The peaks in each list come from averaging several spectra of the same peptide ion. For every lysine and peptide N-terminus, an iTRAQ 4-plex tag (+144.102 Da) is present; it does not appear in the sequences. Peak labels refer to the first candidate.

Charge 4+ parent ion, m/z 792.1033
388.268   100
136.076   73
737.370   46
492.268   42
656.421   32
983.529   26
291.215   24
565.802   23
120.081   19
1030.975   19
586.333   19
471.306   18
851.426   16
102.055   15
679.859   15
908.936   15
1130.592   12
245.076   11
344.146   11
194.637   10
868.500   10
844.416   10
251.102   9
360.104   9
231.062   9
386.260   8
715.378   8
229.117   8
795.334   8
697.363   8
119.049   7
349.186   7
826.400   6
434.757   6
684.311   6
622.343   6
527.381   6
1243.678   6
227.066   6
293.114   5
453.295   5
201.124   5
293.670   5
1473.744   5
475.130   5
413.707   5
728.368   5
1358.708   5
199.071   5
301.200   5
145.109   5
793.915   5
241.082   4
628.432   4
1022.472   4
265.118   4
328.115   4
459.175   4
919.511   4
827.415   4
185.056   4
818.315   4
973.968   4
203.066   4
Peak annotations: y2 388.268; immonium Y 136.076; b11^2 737.370; b7^2 492.268; b4 656.421; b7 983.529; y1 291.215; b8^2 565.802; immonium F 120.081; b16^2 1030.975; y4-98 586.333; y3-98 471.306; b13^2 851.426; immonium E 102.055; b10^2 679.859; b14^2 908.936; b8 1130.592; int. DE 245.076; int. LDD 344.146; y2^2 194.637; b6 868.500; y6-98 844.416; int. DDE 360.104; int. DD 231.062; y5-98 715.378; int. LD 229.117; y5-18 795.334; b6^2 434.757; y4 684.311; b9^2 622.343; b3 527.381; b9 1243.678; int. DE-18 227.066; int. YE 293.114; int. LD-28 201.124; y4-98^2 293.670; b11 1473.744; int. DDED 475.130; b11-18^2 728.368; b10 1358.708; cleaved tag 145.109; b12^2 793.915; a4 628.432; b16-17^2 1022.472; int. YE-28 265.118; int. PDD 328.115; int. DDLD 459.175; int. DD-28 203.066
Top hit: RIIEPDDFLDDLDDEDYEEDT[Phospho]PK
Confidence: very high
Mods: phosphorylation on T21
Theoretical neutral mass: 3164.3842 Da
Intensity explained: 89%
From protein: Zinc finger protein ubi-d4 (Dpf2, Q61103)
Position in protein: 156-178
Taxon: Mus musculus
Stretches of unproven order: R1-I3, P5-D6, E15-D16, Y17-E19, D20-T21

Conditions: The sample was taken from Mus musculus. Fragmentation technique: HCD.